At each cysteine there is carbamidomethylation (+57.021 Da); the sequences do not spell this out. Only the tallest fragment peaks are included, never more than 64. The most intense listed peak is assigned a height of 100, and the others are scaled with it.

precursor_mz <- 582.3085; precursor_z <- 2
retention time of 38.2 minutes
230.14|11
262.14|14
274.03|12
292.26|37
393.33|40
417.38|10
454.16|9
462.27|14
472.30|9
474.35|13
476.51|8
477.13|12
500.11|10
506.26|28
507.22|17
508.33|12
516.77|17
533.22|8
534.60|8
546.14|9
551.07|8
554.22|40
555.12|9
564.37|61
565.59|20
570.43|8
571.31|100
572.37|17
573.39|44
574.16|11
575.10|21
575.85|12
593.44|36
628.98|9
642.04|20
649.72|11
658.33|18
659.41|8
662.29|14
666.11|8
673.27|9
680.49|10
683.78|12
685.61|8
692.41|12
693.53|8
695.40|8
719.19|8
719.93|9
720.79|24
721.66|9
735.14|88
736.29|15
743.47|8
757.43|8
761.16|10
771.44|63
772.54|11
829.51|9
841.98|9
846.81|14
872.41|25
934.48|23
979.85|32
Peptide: TKNQVSLTCL
Confidence in the match: very strong, 99%
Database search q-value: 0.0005
Matched peaks: 230.14 (b2) | 292.26 (y2) | 393.33 (y3) | 454.16 (b4-H2O) | 472.30 (b4) | 506.26 (y4) | 571.31 (b5) | 572.37 (b5 isotope) | 573.39 (prec-H2O++) | 593.44 (y5) | 658.33 (b6) | 659.41 (b6 isotope) | 692.41 (y6) | 743.47 (a7) | 771.44 (b7) | 772.54 (b7 isotope) | 872.41 (b8) | 934.48 (y8)

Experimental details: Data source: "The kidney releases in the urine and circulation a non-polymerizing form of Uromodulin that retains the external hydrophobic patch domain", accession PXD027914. The sample analysed here came from Homo sapiens. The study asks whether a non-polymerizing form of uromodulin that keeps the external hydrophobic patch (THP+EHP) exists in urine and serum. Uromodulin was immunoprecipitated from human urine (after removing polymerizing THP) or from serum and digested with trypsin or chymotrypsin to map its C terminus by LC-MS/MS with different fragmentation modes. Sample details: method: Orbitrap Fusion Lumos, chymotrypsin digest, CID. For digestion, chymotrypsin was used. The peptide ions were fragmented by CID. MS2 resolution: low (0.5 m/z tolerance).